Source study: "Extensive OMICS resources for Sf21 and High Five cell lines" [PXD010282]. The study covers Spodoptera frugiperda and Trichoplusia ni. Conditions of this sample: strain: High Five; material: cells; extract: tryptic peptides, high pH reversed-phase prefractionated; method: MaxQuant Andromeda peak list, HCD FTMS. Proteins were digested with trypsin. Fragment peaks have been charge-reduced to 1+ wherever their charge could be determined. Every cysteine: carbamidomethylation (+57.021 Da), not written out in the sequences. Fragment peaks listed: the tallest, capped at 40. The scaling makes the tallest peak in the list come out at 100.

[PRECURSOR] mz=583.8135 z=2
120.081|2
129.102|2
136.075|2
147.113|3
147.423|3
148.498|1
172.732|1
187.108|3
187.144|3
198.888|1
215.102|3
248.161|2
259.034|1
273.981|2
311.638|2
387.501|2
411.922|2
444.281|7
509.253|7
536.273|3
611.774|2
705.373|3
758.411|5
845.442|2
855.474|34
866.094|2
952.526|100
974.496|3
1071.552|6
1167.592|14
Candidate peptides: {"VDPPWQPVTK": "high, 99%"}
Modifications: none; Matched intensity: 76%; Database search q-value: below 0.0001; Neutral mass: 1165.612 Da; Stretches of unproven order: V1-D2, W5-Q6, P7-V8
Peaks accounted for: y8 (952.526), y7 (855.474), internal PPWQ (509.253), y4 (444.281), y6 (758.411), y1 (147.113), internal PPWQPV (705.373), b2 (215.102), a2 (187.108), y1-H2O (129.102), y2 (248.161)